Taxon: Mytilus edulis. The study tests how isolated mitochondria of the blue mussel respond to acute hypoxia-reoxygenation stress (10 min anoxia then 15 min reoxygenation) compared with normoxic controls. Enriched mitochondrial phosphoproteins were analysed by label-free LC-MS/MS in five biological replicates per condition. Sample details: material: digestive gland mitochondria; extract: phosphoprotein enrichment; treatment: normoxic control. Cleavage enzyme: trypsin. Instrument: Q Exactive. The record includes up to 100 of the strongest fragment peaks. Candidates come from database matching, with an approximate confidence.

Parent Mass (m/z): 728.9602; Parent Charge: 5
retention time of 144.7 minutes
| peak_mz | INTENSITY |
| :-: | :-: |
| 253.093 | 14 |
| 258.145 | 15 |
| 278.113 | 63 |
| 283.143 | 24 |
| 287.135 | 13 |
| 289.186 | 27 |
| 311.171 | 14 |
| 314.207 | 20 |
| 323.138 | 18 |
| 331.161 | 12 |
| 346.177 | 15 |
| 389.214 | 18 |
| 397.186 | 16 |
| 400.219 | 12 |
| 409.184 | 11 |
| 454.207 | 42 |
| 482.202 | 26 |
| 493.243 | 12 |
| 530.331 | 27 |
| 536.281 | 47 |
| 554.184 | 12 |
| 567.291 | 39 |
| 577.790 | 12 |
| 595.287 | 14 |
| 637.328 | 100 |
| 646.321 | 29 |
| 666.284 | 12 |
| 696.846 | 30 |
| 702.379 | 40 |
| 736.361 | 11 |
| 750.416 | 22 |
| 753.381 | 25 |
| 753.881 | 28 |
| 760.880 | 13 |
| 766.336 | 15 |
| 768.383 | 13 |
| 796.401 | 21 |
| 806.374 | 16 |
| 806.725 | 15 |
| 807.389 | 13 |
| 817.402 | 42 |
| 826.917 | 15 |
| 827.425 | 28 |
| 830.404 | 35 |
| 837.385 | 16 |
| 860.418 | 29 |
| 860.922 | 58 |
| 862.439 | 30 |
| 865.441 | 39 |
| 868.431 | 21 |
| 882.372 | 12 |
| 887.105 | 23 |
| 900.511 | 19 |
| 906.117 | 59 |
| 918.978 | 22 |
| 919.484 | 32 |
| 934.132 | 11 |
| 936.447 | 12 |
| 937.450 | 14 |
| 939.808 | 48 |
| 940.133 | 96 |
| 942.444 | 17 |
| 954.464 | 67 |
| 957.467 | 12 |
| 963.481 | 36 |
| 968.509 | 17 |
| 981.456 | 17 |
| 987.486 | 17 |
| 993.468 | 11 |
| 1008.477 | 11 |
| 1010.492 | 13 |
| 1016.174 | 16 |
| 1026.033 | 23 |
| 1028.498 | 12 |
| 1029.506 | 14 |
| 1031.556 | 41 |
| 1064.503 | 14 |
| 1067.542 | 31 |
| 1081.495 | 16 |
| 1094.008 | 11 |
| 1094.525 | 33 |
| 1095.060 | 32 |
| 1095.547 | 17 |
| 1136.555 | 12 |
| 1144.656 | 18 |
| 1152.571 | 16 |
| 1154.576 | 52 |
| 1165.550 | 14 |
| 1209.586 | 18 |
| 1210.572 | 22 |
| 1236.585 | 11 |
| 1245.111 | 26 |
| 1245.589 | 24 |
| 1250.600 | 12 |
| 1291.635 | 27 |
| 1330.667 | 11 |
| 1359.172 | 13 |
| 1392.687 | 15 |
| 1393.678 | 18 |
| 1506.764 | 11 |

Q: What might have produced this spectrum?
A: {"GGYFGISAATGGLADDHDVLAFLTHSLHDGDQLAAK": "confident"}

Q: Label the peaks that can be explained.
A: [(637.328, "y12-H2O++"), (954.464, "y9"), (278.113, "b3"), (906.117, "y26+++"), (1154.576, "y11"), (939.808, "y27+++"), (454.207, "a5"), (817.402, "y8"), (702.379, "y7"), (567.291, "a6"), (963.481, "y28+++"), (830.404, "y23+++"), (919.484, "y17++ isotope"), (1067.542, "y10"), (862.439, "y16++"), (696.846, "y13++"), (646.321, "y12++"), (753.881, "y14++ isotope"), (827.425, "y15++ isotope"), (289.186, "y3"), (530.331, "y5"), (1291.635, "y12"), (482.202, "b5"), (1245.111, "y23++"), (753.381, "y14++"), (887.105, "y25+++"), (1026.033, "y19++"), (918.978, "y17++"), (1209.586, "y22++"), (968.509, "y18++"), (806.374, "b9-H2O"), (1016.174, "y30+++"), (1152.571, "b13"), (1392.687, "y13"), (806.725, "y22+++"), (826.917, "y15++"), (258.145, "int(GIS)"), (1165.550, "b35+++"), (937.450, "y9-NH3"), (253.093, "int(DH)"), (595.287, "b6"), (287.135, "int(ATGG)"), (768.383, "y21+++"), (577.790, "y11++"), (1136.555, "y11-H2O"), (331.161, "int(SAAT)"), (936.447, "y9-H2O"), (1236.585, "y23-NH3++")]
Probably co-isolated: VDLGDVHFLHLTDGAEYYDITFVDR/4 at m/z 728.35, with y3 389.214, y4 536.281, b7 736.361, y6 750.416, y7 865.441, y8 1028.498